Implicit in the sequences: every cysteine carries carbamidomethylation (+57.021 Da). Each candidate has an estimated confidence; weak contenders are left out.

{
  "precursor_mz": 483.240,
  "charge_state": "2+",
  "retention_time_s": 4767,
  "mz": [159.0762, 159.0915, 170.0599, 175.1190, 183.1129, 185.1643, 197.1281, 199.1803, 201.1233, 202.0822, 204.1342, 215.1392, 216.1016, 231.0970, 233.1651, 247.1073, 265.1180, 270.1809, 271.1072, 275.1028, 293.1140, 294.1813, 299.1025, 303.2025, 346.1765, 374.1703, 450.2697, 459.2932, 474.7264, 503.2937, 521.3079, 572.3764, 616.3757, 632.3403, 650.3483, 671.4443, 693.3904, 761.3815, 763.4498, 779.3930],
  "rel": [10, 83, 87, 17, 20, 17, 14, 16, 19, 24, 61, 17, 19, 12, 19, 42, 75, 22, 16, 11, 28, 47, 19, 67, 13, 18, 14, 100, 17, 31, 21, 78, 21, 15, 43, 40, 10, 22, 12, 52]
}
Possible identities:
* WEEAGVFK	99%
Calculated monoisotopic mass: 964.4654 Da
Cleavages seen: 5 of 7
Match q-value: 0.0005
Taxon: Aquifex aeolicus
Observed mass: 964.465 Da
Order not fixed by the main ion series: G5-V6, F7-K8
Assignments: 159.0915 = W immonium; 294.1813 = y2; 450.2697 = y4; 474.7264 = precursor-NH3 2+; 521.3079 = y5; 632.3403 = y6-H2O; 650.3483 = y6; 761.3815 = y7-H2O; 779.3930 = y7

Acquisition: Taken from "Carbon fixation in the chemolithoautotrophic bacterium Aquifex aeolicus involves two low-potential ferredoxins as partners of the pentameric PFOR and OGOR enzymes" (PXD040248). The sample analysed here came from Aquifex aeolicus. Recorded for this sample: strain: VF5; material: cells; medium: SME mineral medium with thiosulfate under H2/CO2; time: late exponential phase; extract: total protein extract (5% SDS), S-Trap digestion. The sample was digested using trypsin. Measured on Q Exactive (HCD).